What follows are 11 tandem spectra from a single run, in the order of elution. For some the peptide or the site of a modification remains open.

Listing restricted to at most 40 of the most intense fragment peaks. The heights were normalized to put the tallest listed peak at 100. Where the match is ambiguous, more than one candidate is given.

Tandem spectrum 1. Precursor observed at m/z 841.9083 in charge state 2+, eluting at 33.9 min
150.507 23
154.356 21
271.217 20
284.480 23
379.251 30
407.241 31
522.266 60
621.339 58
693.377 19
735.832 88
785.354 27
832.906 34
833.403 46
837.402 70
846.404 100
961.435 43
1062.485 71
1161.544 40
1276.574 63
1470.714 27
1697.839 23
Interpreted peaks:
y8 846.40
y14++ 735.83
y10 1062.49
b8 837.40
y12 1276.57
b5 522.27
b6 621.34
precursor-NH3++ 833.40
y9 961.44
y11 1161.54
precursor-H2O++ 832.91
b4 407.24
y15++ 785.35
Suggested sequence: IVGHDVTN(deam)GNEEGGRK - 90%
Theoretical neutral mass: 1681.8020 Da
Error: +0.0 ppm
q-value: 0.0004

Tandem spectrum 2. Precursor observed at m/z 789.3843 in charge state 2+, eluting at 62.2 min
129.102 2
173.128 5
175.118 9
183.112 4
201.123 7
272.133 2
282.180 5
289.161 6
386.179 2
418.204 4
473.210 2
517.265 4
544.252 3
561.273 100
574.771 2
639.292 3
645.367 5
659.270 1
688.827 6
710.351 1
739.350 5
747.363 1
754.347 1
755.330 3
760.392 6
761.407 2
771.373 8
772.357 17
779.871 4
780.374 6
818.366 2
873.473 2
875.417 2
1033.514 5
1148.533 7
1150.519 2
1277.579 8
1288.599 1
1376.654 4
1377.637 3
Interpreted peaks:
y1 175.12
y10 1277.58
b2 201.12
y9 1148.53
y11++ 688.83
y6 760.39
y2 289.16
precursor-NH3++ 780.37
b3-H2O 282.18
y12++ 739.35
y5 645.37
a2 173.13
y8 1033.51
y11 1376.65
precursor-H2O++ 779.87
y3 418.20
b2-H2O 183.11
y10++ 639.29
y7 873.47
y9++ 574.77
y2-NH3 272.13
b11 1288.60
Suggested sequence: VTVEDC(cam)IDKVENR picked at isotope +1 - 99%
Theoretical neutral mass: 1575.7563 Da
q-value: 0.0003

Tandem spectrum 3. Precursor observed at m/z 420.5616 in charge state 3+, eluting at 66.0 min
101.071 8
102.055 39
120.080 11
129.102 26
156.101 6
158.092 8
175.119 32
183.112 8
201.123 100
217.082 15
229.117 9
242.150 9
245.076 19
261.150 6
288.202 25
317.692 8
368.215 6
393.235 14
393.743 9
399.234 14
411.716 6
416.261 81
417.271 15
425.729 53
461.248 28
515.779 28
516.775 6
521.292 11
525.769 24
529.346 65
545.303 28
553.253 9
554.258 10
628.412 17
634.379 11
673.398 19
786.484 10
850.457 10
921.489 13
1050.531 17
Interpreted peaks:
a2 201.12
y3 416.26
imm. E 102.06
y1 175.12
y4 545.30
y8++ 515.78
y2 288.20
y5 673.40
DE internal 245.08
DE-CO internal 217.08
y3-NH3 399.23
y6 786.48
QL internal 242.15
b2 229.12
y6++ 393.74
imm. Q 101.07
y1-NH3 158.09
Suggested sequence: DIDELKEQLR picked at isotope +1 - 99%
Theoretical neutral mass: 1257.6565 Da
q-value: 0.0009

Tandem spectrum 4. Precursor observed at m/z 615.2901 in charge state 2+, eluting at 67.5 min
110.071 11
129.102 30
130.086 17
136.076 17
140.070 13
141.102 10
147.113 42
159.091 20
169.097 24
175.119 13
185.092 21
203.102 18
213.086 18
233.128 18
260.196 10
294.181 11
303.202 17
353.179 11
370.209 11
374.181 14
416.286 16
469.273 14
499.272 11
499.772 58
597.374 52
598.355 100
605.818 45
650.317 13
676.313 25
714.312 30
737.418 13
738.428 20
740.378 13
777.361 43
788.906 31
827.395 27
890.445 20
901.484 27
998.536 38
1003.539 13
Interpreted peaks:
y1 147.11
y1-H2O 129.10
y6 714.31
y7 827.40
imm. W 159.09
imm. Y 136.08
y1-NH3 130.09
y6-CH4SO 650.32
Suggested sequence: ASGWLYEGM(ox)AK picked at isotope +1 - 65% / anything else - 35%

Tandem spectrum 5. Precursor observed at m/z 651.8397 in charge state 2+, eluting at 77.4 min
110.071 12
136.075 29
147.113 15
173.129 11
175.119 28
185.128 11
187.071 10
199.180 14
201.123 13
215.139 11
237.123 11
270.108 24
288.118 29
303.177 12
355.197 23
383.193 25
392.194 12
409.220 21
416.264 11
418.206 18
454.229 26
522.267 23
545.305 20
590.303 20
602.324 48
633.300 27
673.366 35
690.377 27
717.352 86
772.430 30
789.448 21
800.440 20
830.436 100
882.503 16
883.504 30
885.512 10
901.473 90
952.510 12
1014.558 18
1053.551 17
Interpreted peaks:
y8 830.44
y9 901.47
y7 717.35
y6 602.32
b3 288.12
y1 175.12
b5-H2O 454.23
b4-H2O 383.19
b3-H2O 270.11
y5 545.31
y10 1014.56
y3 303.18
y4 416.26
LA internal 185.13
TL internal 215.14
b2 187.07
Suggested sequence: EGTLALDGEIAGR picked at isotope +1 - 99%
Theoretical neutral mass: 1300.6623 Da
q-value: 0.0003

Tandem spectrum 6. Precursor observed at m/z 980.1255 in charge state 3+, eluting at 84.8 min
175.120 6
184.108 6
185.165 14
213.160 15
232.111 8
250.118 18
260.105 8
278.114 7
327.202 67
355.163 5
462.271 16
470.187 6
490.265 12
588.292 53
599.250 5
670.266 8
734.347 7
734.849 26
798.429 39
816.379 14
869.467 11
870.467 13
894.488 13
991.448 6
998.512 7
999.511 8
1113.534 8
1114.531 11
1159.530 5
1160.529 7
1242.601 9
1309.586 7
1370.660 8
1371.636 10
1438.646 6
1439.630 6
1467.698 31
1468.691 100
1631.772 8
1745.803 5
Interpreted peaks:
b2 260.11
a2 232.11
y11 1309.59
y12 1438.65
y8 991.45
Suggested sequence: QMTTSSSANVHALAVEGNFDDC(cam)QNLVK picked at isotope +2 - 60% / anything else - 40%

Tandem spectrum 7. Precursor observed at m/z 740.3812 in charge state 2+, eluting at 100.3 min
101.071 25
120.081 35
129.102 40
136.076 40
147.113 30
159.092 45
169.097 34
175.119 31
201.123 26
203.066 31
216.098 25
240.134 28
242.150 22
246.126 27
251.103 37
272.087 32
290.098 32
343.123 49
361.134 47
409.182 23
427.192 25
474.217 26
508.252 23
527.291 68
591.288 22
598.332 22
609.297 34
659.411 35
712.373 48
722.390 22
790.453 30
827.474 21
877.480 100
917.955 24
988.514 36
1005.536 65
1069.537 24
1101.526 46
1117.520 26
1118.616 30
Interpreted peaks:
y9 877.48
y10 1005.54
b4-H2O 343.12
b4 361.13
y1-H2O 129.10
y10-NH3 988.51
y7 659.41
b3-H2O 272.09
b3 290.10
b2 203.07
y1 147.11
y8 790.45
y11 1118.62
b5 474.22
y2-NH3 201.12
QS internal 216.10
imm. Q 101.07
LQ internal 242.15
Suggested sequence: SDSALQSMGSLLAAK picked at isotope +1 - 99%
Theoretical neutral mass: 1477.7446 Da
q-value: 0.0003

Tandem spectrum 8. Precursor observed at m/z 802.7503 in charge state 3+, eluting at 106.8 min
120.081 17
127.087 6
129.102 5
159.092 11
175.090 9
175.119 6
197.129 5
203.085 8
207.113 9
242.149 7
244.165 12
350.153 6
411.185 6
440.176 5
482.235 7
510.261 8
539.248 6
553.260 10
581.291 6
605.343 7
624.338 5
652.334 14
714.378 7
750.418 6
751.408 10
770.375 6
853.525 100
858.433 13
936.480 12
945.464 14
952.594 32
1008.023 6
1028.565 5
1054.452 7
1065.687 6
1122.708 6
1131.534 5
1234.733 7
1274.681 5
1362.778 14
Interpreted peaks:
y9 945.46
y8 858.43
b9 936.48
imm. W 159.09
y6 714.38
y1 175.12
b13 1274.68
b2-H2O 197.13
y10 1131.53
Suggested sequence: TIHLGADEVPLGAWSGSPEALER picked at isotope +1 - 90%
Theoretical neutral mass: 2404.2023 Da
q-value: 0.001

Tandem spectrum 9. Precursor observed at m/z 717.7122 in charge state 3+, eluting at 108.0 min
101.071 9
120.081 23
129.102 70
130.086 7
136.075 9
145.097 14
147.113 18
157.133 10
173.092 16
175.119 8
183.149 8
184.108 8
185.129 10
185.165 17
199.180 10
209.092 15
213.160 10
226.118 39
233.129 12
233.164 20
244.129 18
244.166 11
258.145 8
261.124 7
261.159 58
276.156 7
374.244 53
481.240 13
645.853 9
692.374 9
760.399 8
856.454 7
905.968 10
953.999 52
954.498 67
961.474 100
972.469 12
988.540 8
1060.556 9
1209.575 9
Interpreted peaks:
y1-H2O 129.10
y15++ M+1 954.50
LFL internal 374.24
y15++ 954.00
b2-H2O 226.12
imm. F 120.08
y1 147.11
b2 244.13
imm. Q 101.07
imm. Y 136.08
y10++ 645.85
y2-H2O 258.15
y2 276.16
y1-NH3 130.09
Suggested sequence: DKPYQLDDRLEQLFLEK picked at isotope +1 - 90%
Theoretical neutral mass: 2149.1055 Da
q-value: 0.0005

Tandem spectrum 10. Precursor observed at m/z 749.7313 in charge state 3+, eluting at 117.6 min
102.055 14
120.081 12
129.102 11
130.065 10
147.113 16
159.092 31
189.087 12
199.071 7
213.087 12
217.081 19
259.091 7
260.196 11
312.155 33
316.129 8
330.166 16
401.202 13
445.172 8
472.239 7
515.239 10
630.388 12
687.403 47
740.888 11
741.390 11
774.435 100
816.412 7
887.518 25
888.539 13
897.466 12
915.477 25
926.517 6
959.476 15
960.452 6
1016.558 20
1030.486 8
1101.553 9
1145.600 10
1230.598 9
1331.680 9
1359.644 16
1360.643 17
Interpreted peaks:
y8 774.44
y7 687.40
b3-H2O 312.16
imm. W 159.09
b9 915.48
y9 887.52
y10 1016.56
b2 217.08
b12 M+1 1360.64
b3 330.17
y1 147.11
b12 1359.64
imm. E 102.06
b4 401.20
a2 189.09
b9-H2O 897.47
y1-H2O 129.10
y2 260.20
y11 1145.60
b10 1101.55
y12 1331.68
b11 1230.60
WEE internal 445.17
WE internal 316.13
EE internal 259.09
b8 816.41
b2-H2O 199.07
b5 472.24
Suggested sequence: DTLAADKTVWEEISGGAEIIK picked at isotope +1 - 90%
Theoretical neutral mass: 2245.1478 Da
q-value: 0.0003

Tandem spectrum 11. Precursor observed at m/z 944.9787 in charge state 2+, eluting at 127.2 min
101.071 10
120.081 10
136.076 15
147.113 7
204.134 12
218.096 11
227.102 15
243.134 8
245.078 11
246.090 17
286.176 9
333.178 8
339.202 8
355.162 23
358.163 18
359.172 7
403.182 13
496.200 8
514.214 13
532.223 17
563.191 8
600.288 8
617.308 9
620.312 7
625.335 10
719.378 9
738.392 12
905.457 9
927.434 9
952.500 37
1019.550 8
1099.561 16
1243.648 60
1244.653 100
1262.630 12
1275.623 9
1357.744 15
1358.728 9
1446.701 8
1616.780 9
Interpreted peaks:
y10 M+1 1244.65
y10 1243.65
LDE internal 358.16
b5 532.22
b5-H2O 514.21
b4 403.18
y2 204.13
imm. Q 101.07
y7 905.46
y6 719.38
y3 333.18
LPQ internal 339.20
y1 147.11
Suggested sequence: SSLDELPQLWC(cam)ILEGK picked at isotope +1 - 50% / SSLDELPQLWC(cam)IIEGK picked at isotope +1 - 50%
Leucine and isoleucine cannot be told apart here.

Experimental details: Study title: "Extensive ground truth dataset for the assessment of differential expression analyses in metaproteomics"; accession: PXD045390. The digestion used trypsin. Instrument: Orbitrap Exploris 480, HCD.